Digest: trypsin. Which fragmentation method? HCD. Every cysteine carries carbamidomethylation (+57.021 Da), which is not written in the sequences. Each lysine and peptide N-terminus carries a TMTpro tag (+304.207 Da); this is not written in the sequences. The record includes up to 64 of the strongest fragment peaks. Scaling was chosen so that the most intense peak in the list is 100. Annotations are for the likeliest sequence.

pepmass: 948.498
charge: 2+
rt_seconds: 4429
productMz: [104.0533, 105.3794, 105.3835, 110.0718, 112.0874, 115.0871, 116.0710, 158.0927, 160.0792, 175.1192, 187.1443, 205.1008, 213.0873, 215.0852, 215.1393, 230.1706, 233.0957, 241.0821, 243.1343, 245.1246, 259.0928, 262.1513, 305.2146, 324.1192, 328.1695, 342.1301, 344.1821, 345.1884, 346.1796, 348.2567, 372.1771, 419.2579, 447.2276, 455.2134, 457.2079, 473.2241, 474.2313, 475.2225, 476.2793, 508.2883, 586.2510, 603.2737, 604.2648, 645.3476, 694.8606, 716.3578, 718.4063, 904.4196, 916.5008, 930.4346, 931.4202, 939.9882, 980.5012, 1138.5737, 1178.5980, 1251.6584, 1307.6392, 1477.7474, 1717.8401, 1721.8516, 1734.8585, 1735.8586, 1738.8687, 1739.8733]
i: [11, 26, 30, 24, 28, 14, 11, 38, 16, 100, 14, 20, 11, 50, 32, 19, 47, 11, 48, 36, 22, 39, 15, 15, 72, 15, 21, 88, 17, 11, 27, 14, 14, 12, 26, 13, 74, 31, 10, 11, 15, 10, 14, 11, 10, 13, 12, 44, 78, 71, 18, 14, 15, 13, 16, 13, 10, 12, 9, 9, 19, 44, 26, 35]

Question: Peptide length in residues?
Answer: 14 residues long.

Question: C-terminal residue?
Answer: Arginine, i.e. R.

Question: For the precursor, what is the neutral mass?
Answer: Mass (neutral) 1894.981 Da, computed as (m/z − 1.00728) × 2.

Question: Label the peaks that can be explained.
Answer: 175.1192 (y1); 916.5008 (y8); 158.0927 (y1-NH3); 112.0874 (Imm-R-NH3); 110.0718 (Imm-H); 1178.5980 (y10); 980.5012 (b6); 305.2146 (intact tag); 419.2579 (b1); 939.9882 (p-NH3²⁺); 447.2276 (internal GLEF); 1251.6584 (b9); 1138.5737 (b8); 1477.7474 (y13); 718.4063 (b4); 645.3476 (y5); 508.2883 (y4); 1307.6392 (y11); 476.2793 (b2); 694.8606 (b10²⁺)

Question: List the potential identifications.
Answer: NGLEFDTGIHYIGR (prob. 99%)

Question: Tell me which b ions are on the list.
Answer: b1, b2, b4, b6, b8, b9 and b10.

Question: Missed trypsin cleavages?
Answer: No missed sites.

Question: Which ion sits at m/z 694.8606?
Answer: The peak at m/z 694.8606 is assigned to b10²⁺, which represents the first 10 residues (NGLEFDTGIH), charge 2+.